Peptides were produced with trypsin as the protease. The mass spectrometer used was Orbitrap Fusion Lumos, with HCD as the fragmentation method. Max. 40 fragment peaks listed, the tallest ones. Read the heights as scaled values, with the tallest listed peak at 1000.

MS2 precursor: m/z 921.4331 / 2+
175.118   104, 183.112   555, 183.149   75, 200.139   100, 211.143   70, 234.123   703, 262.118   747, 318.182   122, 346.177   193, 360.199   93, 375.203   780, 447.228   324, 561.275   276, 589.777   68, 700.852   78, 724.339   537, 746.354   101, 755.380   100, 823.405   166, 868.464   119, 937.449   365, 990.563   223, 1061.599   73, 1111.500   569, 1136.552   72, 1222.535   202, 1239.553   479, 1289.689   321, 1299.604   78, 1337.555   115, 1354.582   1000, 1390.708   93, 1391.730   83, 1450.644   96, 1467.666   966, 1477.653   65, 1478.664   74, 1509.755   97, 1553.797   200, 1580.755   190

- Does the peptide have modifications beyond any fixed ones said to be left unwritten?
  Reportable modification: yes; propionamide on C7.

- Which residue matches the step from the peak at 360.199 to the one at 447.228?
  Between the peaks lies a gap of 87.029, matching serine (S), for which the residue mass is 87.032.

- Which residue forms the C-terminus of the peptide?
  Arginine, written R.

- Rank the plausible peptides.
    NFILDQC[+71.0371]NVYNSGQR 90%

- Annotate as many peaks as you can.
  175.118 -> y1 +R; 360.199 -> y3 +GQ; 447.228 -> y4 +S; 561.275 -> y5 +N; 724.339 -> y6 +Y; 823.405 -> y7 +V; 937.449 -> y8 +N; 1111.500 -> y9 +C[+71.0371]; 1239.553 -> y10 +Q; 1354.582 -> y11 +D; 1467.666 -> y12 +L; 1580.755 -> y13 +I; 262.118 -> b2 +NF; 375.203 -> b3 +I; 1222.535 -> y10-17; 1337.555 -> y11-17; 1450.644 -> y12-17; 234.123 -> a2

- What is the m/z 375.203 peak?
  It is b3 at m/z 375.203: the first 3 residues (NFI), charge 1+.

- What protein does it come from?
  Heterogeneous nuclear ribonucleoprotein U-like protein 2 (HNRNPUL2, Q1KMD3), residues 532 to 546.